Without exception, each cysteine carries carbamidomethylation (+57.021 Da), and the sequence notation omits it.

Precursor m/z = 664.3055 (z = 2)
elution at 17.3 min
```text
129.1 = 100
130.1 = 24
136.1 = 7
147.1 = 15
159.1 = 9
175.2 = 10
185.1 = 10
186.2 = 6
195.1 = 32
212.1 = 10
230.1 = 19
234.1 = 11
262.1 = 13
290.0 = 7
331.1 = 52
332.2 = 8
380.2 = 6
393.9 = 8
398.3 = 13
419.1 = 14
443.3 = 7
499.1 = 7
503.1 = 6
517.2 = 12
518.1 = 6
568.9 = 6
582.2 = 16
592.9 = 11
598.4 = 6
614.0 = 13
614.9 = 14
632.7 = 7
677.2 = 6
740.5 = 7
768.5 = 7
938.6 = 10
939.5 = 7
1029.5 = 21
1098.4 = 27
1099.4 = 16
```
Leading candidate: TKCEEYWPSK [99%]
Theoretical neutral mass: 1326.5914 Da | Mass error: +3.8 ppm | Explained intensity: 53% | Measured neutral mass: 1326.596 Da
Peak identities:
y_1-H2O 129.1
y_3 331.1
y_8 1098.4
b_2 230.1
y_8 M+1 1099.4
y_1 147.1
y_9++ 614.0
y_4 517.2
y_2 234.1
y_7 938.6
b_2-H2O 212.1
immonium W 159.1
immonium Y 136.1
y_7 M+1 939.5

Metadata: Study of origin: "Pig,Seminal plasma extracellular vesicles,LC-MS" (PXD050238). The sample was prepared from Sus scrofa domesticus. The sample: strain: Yorkshire; material: seminal plasma extracellular vesicles; extract: ultracentrifugation-isolated vesicles, urea lysis, FASP trypsin digest. enzyme=trypsin. The peptide ions were fragmented by HCD; the mass spectrometer was Orbitrap Fusion. Fragment tolerance: 0.5 m/z.